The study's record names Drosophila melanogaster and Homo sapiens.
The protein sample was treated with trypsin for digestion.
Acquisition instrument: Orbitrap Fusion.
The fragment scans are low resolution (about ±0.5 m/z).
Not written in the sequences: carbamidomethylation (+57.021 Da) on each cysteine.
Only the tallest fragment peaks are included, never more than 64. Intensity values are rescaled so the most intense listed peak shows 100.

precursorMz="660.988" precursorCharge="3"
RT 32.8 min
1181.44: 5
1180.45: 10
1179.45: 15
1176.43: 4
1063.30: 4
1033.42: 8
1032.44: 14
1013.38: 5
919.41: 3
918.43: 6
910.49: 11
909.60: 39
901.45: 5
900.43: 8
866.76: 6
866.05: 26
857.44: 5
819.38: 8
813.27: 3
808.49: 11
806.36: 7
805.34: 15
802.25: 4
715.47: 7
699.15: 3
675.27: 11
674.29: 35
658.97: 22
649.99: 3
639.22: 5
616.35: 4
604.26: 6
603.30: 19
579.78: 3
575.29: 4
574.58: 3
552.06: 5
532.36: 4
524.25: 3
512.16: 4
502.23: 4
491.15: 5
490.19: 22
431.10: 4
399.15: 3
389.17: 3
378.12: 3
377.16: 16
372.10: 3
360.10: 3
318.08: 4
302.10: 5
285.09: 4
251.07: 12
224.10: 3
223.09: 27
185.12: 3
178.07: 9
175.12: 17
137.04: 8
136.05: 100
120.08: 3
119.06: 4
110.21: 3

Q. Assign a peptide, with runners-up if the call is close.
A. YSDGEIHFNLMALISDR
Assignment confidence: 0.99

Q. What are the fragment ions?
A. {"imm(Y)": 136.05, "y1": 175.12, "a2": 223.09, "b2": 251.07, "y5^2": 302.10, "y3-NH3": 360.10, "y3": 377.16, "y3 iso1": 378.12, "y4": 490.19, "y4 iso1": 491.15, "b9^2": 532.36, "b5": 552.06, "y5": 603.30, "y5 iso1": 604.26, "y11^2": 658.97, "y6": 674.29, "y6 iso1": 675.27, "y12^2": 715.47, "b7": 802.25, "y7": 805.34, "y7 iso1": 806.36, "y14^2": 808.49, "y15^2": 866.05, "y8-H2O or y16-H2O^2": 900.43, "y16^2": 909.60, "y8": 918.43, "y8 iso1": 919.41, "y9": 1032.44, "y9 iso1": 1033.42, "b9": 1063.30, "b10": 1176.43, "y10": 1179.45, "y10 iso1": 1180.45}

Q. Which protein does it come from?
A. Ubiquitin carboxyl-terminal hydrolase (Uch-L5, Q9XZ61, Drosophila melanogaster), residues 210 to 226.